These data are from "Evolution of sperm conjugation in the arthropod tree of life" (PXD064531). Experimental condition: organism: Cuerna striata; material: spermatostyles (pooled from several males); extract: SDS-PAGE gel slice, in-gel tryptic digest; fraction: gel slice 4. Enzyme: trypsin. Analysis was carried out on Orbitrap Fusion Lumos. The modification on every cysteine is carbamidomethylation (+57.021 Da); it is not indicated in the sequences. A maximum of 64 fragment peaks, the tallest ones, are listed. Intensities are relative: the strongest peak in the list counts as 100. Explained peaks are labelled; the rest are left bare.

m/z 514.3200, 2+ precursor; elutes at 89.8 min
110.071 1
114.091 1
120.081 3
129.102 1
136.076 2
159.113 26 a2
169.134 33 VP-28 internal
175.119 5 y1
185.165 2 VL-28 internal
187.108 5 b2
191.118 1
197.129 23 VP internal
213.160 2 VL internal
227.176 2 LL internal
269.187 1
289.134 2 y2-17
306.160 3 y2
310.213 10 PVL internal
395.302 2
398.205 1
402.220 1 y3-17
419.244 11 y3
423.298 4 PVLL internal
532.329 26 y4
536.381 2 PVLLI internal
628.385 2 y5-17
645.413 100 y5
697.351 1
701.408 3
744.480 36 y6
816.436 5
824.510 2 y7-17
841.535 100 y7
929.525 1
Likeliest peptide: SVPVLLIMR - confident, 99%
Modified residues: none | Formula: C47H86N12O11S | Monoisotopic mass: 1026.6260 Da | Mass error: -0.5 ppm | Share of listed intensity explained: 94% | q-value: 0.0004 | Protein match: Thioredoxin domain-containing protein (g.20793, A0A1B6EPB4) | Protein positions: 110-118 | Neutral mass: 1026.625 Da | Order taken from the database: S1-V2